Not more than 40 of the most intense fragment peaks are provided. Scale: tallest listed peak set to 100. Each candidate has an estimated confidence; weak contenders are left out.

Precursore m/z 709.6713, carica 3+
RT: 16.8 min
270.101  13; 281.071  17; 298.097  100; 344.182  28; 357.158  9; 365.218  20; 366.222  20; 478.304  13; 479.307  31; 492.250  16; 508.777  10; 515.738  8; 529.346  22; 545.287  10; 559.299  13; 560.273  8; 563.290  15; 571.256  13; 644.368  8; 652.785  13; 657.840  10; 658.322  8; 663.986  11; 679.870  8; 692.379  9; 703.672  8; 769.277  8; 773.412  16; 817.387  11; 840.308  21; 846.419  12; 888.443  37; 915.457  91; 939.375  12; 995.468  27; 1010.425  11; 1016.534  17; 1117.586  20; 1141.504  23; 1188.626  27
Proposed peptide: HC[+57.0215]PVC[+57.0215]DAVATKDEDGAIIR
Certainty: confident, 99%
Also possible: none
Backbone bonds with an ion: 12 of 18; Source protein: DNA ligase (ligA, Q1D0P7); Organism: Myxococcus xanthus; Observed mass: 2125.992 Da
Matched peaks: 529.346 [y5], 644.368 [y6], 773.412 [y7], 888.443 [y8], 1016.534 [y9], 508.777 [y9++], 1117.586 [y10], 559.299 [y10++], 1188.626 [y11], 679.870 [y13++], 817.387 [y15++], 915.457 [y17++], 995.468 [y18++], 663.986 [y18+++], 298.097 [b2], 769.277 [b6], 840.308 [b7], 939.375 [b8], 1010.425 [b9], 270.101 [a2], 703.672 [parent-H2O+++], 357.158 [int(C[+57.0215]PV)]

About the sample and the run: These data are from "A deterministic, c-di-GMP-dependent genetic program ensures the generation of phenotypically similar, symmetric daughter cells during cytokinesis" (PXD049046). Taxonomy: Myxococcus xanthus. The peptides come from proteins digested with trypsin. Instrument = Orbitrap Exploris 480; fragmentation = HCD.